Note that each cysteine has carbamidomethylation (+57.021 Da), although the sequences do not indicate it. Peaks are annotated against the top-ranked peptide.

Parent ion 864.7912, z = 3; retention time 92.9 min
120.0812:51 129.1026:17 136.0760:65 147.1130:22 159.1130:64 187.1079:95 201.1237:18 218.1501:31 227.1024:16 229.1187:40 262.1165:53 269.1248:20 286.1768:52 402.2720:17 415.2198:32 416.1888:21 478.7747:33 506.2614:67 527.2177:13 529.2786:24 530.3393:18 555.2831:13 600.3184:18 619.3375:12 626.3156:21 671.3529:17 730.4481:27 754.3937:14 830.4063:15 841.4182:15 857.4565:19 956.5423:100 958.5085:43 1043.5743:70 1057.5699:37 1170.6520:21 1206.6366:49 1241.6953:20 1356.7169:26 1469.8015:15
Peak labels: [(120.08, "imm F"), (129.10, "y1-H2O"), (136.08, "imm Y"), (147.11, "y1"), (159.11, "a2"), (187.11, "b2"), (201.12, "y2-NH3"), (218.15, "y2"), (227.10, "EP internal"), (229.12, "VE internal"), (262.12, "NF internal"), (269.12, "PGN internal"), (286.18, "b3"), (402.27, "y4"), (415.22, "b4"), (478.77, "y9^2"), (529.28, "PGNFI internal"), (600.32, "PGNFIA internal"), (626.32, "PESIQA internal"), (730.45, "y7"), (830.41, "b8"), (956.54, "y9"), (1043.57, "y10"), (1206.64, "y11")]
Hits:
- SVVEPGNFIAATSLYSPESIQAIAK (high)
Chemical formula: C117H186N28O38
Theoretical neutral mass: 2591.3483 Da
Share of listed intensity explained: 72%
Backbone bonds with an ion: 11 of 24
Source protein: D-beta-hydroxybutyrate dehydrogenase, mitochondrial (BDH1, Q02338)
Location: 234-258
Order not shown by the fragments: S1-V2, P5-F8, I9-L14, P17-E18, S19-Q21, A22-I23

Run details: Biological source: Homo sapiens. Experimental condition: material: liver tissue; method: LC-MS/MS, Q Exactive HF. Acquired with HCD fragmentation.